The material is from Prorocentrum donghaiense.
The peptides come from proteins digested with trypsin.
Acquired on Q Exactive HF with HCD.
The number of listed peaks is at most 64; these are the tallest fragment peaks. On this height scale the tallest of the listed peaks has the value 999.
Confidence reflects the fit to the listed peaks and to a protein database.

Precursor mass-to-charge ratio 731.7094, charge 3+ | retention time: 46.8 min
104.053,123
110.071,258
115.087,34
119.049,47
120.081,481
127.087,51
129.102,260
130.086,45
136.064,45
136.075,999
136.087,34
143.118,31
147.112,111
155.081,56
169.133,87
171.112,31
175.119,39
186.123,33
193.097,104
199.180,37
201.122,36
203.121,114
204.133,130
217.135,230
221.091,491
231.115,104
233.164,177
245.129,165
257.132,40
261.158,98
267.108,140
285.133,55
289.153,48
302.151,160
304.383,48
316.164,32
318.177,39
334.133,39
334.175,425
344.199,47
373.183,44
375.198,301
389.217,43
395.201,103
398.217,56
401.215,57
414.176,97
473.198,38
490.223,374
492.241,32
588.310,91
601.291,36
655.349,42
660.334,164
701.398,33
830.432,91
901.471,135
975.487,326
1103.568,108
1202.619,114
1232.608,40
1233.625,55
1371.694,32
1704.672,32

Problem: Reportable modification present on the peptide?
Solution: Yes, it carries deamidation on N16.

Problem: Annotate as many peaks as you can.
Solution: 147.112 [y1 +K]; 204.133 [y2 +G]; 318.177 [y3 +N]; 375.198 [y4 +G]; 490.223 [y5 +N[Deamidated]]; 660.334 [y7 +GI]; 975.487 [y10 +PFA]; 221.091 [b2 +YG]; 334.175 [b3 +L]; 129.102 [y1-18]; 130.086 [y1-17]; 186.123 [y2-18]; 473.198 [y5-17]; 316.164 [b3-18]; 193.097 [a2]; 143.118 [int GL-28]; 171.112 [int GL]; 203.121 [int MV-28]; 217.135 [int LM-28]; 231.115 [int MV]; 233.164 [int LF-28]; 245.129 [int LM]; 261.158 [int LF]; 267.108 [int HE]; 285.133 [int FH]; 302.151 [int GLM]; 344.199 [int LMV]; 373.183 [int PFAG]; 389.217 [int FAGI]; 395.201 [int HEK]; 398.217 [int LFH]; 414.176 [int FHE]; 104.053 [Imm-M]; 110.071 [Imm-H]; 120.081 [Imm-F]; 136.075 [Imm-Y]

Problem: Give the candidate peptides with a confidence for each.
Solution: YGLMVLFHEKPFAGIN[Deamidated]GNGK [95%]

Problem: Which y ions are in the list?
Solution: y1, y2, y3, y4, y5, y7 and y10.

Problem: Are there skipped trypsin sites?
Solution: The peptide contains none.

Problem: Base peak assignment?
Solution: Identity of m/z 136.075: Imm-Y - the immonium ion of tyrosine.

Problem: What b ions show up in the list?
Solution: b2 and b3.